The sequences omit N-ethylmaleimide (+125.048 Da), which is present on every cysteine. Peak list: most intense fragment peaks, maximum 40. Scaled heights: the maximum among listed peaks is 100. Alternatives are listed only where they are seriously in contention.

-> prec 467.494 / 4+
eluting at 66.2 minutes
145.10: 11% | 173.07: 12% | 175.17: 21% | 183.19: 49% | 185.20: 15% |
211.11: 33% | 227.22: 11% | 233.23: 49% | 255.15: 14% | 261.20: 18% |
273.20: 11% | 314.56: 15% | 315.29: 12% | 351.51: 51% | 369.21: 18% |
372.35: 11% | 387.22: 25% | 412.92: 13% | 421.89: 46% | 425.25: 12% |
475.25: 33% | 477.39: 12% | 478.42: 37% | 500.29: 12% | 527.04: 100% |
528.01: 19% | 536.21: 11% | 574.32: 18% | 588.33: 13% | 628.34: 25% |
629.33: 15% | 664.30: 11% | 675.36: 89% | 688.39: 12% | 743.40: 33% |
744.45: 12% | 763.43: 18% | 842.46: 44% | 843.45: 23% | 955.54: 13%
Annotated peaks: 175.17 (y1); 255.15 (b2-18); 273.20 (b2); 351.51 (y9(3+)); 369.21 (b3-18); 372.35 (y6(2+) or y3-18); 387.22 (b3); 421.89 (y7(2+)); 478.42 (y8(2+)); 500.29 (b4); 527.04 (y9(2+)); 574.32 (y10-18(2+)); 628.34 (y5); 743.40 (y6); 744.45 (y6 isotope); 842.46 (y7); 843.45 (y7 isotope); 955.54 (y8)
Rank 1: (+42.01)-ETNLDSLPLVDTHSKR
Est. probability: 85%
Alternatives: something unlisted (15%)
Chemical formula: C79H131N23O29 | Calculated mass: 1865.9483 Da | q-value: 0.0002 | Source protein: Vimentin (VIM, P08670) | Location: 425-440 | Residues the ladder does not order: E1-T2, D5-L7, T12-K15

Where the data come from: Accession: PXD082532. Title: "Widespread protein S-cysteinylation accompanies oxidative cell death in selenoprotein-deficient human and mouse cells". The study's record names Homo sapiens and Mus musculus. The digest was prepared with trypsin. Run on Orbitrap Fusion Lumos, fragmented with HCD. The fragment scans are low resolution (about ±0.5 m/z).